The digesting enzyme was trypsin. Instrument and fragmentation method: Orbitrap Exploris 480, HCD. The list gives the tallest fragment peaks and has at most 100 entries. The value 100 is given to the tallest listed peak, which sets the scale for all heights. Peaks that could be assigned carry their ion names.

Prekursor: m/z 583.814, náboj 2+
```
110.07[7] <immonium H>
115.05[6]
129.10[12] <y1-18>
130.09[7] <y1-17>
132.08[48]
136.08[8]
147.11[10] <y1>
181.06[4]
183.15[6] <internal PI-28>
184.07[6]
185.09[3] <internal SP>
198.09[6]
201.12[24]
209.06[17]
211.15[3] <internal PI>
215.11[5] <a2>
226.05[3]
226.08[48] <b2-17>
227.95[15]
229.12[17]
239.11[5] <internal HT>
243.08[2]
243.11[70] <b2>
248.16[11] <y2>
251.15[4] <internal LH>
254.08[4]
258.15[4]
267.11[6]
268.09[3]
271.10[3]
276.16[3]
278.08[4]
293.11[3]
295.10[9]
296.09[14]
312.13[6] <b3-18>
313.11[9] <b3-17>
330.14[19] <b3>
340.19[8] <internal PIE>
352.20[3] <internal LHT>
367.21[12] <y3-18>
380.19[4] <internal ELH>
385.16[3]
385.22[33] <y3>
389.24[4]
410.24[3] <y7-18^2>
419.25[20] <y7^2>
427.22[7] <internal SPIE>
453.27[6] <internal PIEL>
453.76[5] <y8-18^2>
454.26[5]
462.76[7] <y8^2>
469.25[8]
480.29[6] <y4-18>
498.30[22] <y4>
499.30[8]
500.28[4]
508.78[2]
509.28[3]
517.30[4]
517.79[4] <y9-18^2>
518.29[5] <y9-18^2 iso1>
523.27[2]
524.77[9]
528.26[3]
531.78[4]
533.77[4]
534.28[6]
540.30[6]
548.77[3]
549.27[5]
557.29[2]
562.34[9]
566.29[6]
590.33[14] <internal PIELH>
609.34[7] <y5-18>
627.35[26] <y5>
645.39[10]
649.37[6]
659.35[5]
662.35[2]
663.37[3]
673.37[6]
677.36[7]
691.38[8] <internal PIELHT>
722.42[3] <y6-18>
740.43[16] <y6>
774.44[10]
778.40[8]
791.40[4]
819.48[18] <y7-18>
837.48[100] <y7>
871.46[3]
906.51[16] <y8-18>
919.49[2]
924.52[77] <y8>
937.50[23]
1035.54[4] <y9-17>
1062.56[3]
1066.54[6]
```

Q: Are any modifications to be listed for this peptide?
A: Modifications to report: none.

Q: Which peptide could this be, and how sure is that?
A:
  NQSPIELHTK	near certain, 99%

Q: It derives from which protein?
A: Carbonic anhydrase 3 (Ca3, P16015, Mus musculus), residues 27 to 36 (other genes whose proteins hold it: 2).

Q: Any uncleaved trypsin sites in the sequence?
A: Count: 0.